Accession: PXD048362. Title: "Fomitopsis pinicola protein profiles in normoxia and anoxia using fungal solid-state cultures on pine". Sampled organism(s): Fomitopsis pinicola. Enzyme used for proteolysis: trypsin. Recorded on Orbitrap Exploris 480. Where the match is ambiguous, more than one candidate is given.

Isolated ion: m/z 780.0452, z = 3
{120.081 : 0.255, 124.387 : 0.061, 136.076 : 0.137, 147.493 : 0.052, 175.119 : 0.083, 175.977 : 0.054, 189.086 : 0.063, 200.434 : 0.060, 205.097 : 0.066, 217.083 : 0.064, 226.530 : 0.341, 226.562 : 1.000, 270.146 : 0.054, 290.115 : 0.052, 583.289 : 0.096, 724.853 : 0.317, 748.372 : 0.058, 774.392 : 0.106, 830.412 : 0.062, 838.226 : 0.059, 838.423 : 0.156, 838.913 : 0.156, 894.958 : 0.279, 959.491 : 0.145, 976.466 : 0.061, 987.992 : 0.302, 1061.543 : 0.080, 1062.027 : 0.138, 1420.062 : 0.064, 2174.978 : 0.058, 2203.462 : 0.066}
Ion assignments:
| m/z | ion |
|---|---|
| 175.119 | y_1 +R |
| 583.289 | y_9²⁺ |
| 724.853 | y_12²⁺ +PAD |
| 774.392 | y_13²⁺ +V |
| 838.423 | y_14²⁺ +Q |
| 894.958 | y_15²⁺ +L |
| 959.491 | y_16²⁺ +E |
| 987.992 | y_17²⁺ +G |
| 1061.543 | y_18²⁺ +F |
| 217.083 | b_2 +DT |
| 189.086 | a_2 |
| 205.097 | FG internal |
| 120.081 | immonium F |
| 136.076 | immonium Y |
Putative IDs: {"DTFGELQVPADRYWGAQTQR": "strong"}
Elemental formula: C103H152N30O33
Calculated mass: 2337.1138 Da
Precursor error: -0.0 ppm
Share of listed intensity explained: 47%
Residues whose order the peaks leave open: D1-T2, P9-D11, R12-Q19